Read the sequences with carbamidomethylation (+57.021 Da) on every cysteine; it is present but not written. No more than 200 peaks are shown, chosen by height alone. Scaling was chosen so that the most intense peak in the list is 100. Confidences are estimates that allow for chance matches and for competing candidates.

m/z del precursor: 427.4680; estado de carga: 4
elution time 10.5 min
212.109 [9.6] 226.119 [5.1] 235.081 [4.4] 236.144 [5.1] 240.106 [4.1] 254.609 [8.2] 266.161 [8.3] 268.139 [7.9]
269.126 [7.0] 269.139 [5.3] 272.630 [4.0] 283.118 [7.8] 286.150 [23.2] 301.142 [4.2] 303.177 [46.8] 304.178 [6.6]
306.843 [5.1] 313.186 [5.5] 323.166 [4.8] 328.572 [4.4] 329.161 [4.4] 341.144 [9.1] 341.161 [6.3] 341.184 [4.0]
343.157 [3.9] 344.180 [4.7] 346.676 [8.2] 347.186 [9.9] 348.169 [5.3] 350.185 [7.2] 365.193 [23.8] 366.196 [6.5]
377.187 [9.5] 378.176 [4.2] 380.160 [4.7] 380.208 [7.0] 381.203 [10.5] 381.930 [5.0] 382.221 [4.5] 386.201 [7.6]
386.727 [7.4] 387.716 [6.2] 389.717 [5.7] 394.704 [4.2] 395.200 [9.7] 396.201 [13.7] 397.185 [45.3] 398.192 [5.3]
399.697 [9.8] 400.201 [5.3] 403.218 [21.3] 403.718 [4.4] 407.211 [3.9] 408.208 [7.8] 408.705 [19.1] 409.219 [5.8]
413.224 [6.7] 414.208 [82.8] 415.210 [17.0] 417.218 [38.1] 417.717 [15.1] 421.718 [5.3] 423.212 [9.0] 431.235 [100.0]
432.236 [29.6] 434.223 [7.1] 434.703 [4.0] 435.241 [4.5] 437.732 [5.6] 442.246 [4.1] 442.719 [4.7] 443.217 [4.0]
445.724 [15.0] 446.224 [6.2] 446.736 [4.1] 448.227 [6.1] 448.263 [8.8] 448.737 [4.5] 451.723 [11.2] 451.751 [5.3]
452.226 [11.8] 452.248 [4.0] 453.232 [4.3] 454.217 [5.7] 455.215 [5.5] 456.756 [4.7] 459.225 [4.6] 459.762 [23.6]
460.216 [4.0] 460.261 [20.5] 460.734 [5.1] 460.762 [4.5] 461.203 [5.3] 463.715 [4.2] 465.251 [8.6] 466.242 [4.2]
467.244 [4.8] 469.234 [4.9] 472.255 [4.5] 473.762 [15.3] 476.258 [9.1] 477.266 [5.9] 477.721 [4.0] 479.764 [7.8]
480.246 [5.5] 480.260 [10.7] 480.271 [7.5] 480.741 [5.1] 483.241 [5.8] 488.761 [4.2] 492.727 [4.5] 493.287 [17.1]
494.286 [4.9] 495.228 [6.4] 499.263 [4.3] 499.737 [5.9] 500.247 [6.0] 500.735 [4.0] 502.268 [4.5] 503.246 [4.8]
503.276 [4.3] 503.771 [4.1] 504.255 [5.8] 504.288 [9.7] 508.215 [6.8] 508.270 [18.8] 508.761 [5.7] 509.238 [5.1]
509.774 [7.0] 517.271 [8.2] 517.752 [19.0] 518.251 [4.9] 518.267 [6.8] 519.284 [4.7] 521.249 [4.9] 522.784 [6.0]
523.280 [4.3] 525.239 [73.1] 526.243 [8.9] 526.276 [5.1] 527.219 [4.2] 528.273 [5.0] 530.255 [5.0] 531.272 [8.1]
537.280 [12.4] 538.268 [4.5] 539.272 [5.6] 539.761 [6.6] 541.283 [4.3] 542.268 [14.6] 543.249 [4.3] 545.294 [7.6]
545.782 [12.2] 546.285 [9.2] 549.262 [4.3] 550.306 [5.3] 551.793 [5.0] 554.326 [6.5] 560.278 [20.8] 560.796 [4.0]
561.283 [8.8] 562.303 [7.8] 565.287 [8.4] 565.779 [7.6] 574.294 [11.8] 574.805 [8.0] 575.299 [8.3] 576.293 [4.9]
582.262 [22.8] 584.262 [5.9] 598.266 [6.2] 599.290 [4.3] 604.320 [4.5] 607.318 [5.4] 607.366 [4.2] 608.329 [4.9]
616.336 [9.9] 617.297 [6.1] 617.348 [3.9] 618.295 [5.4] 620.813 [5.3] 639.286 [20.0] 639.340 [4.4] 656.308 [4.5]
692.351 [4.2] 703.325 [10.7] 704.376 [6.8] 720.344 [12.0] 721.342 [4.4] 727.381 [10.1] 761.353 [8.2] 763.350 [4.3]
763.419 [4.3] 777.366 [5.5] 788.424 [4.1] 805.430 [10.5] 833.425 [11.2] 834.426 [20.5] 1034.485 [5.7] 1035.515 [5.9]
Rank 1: INHKPNELSGGEQQR (near certain)
Modified residues: none
Theoretical neutral mass: 1705.8496 Da
Share of listed intensity explained: 38%
Cleavages seen: 10 of 14
Precursor neutral mass: 1705.843 Da
Stretches of unproven order: I1-H3, P5-N6, Q14-R15
Explained peaks: y3 431.24; y3-NH3 414.21; y2 303.18; b7^2+ 417.22; y3 iso1 432.24; b3 365.19; y2-NH3 286.15; y4 560.28; b7-NH3^2+ 408.71; b9-H2O^2+ 508.27; b4 493.29; y3-NH3 iso1 415.21; b8^2+ 473.76; b7^2+ iso1 417.72; y4-H2O 542.27; b10^2+ 545.78; b11^2+ 574.29; b7 833.43; a7 805.43; b3-H2O 347.19; b10^2+ iso1 546.29; b4-NH3 476.26; PNE internal 341.14; p-NH3^4+ 423.21; y4 iso1 561.28; b11-H2O^2+ 565.29; HK internal 266.16; b9^2+ 517.27; y7 761.35; b7-H2O^2+ 408.21; b11-NH3^2+ 565.78; b6 704.38; y3-H2O 413.22; y2 iso1 304.18; b3 iso1 366.20; y12^3+ 448.23; y5 617.30; b9-NH3^2+ 508.76; b3-NH3 348.17; b4 iso1 494.29; b6-NH3^2+ 344.18; y6-H2O 656.31; y4-NH3 543.25; y5-H2O 599.29
Looks chimeric with: AHSVAAQGGVNAAK (3+), giving b4 395.20; b5 466.24; b6 537.28; y7 616.34

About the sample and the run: The sample material stems from Flavobacterium sp. F52. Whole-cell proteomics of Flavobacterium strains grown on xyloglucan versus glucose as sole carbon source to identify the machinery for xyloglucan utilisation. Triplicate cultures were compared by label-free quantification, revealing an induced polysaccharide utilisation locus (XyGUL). Peptides were generated by digestion with trypsin. Instrument: Orbitrap Fusion.